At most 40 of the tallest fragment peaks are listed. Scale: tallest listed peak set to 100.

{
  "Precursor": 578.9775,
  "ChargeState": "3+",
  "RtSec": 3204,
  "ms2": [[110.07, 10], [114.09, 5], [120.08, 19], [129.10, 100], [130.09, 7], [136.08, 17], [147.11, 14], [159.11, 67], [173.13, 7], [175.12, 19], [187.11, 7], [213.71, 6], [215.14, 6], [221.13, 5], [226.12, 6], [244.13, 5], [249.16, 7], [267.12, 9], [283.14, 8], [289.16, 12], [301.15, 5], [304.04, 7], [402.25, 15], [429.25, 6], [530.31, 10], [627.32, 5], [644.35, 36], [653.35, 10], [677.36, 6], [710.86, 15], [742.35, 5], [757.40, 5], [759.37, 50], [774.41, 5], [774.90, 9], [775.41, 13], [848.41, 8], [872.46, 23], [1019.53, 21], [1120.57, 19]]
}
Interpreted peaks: y1 +R (175.12); y2 +N (289.16); y3 +I (402.25); y4 +Q (530.31); y5 +N (644.35); y6 +D (759.37); y7 +I (872.46); y8 +F (1019.53); y9 +T (1120.57); y11^2+ +GK (653.35); y12^2+ +N[+0.9840] (710.86); y13^2+ +K (774.90); b2 +SV (187.11); b5^2+ +KN[+0.9840]G (244.13); y5-17 (627.32); y6-17 (742.35); a2 (159.11); internal KN[+0.9840]G (301.15); internal KN[+0.9840]GK (429.25); Imm-F (120.08); y13^2+ isotope (775.41)
Best candidate: SVKN[+0.9840]GKTFIDNQINR - 95%
Modifications: deamidation on N4; Elemental formula: C74H123N23O25; Calculated monoisotopic mass: 1733.9060 Da; Precursor mass error: +2.7 ppm; Intensity explained: 61%; Backbone bonds with an ion: 13 of 14; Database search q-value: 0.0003; From protein: Ribonuclease J (rnj, A0AAI8MQ03); Location: 594-608; Species: Helicobacter cinaedi; Observed mass: 1733.911 Da; Stretches of unproven order: S1-V2

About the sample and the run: In terms of species, the sample is from Helicobacter cinaedi CCUG 18818 = ATCC BAA-847. The sample: strain: ATCC BAA-847. Proteolysis: trypsin. Note that the instrument was Q Exactive HF.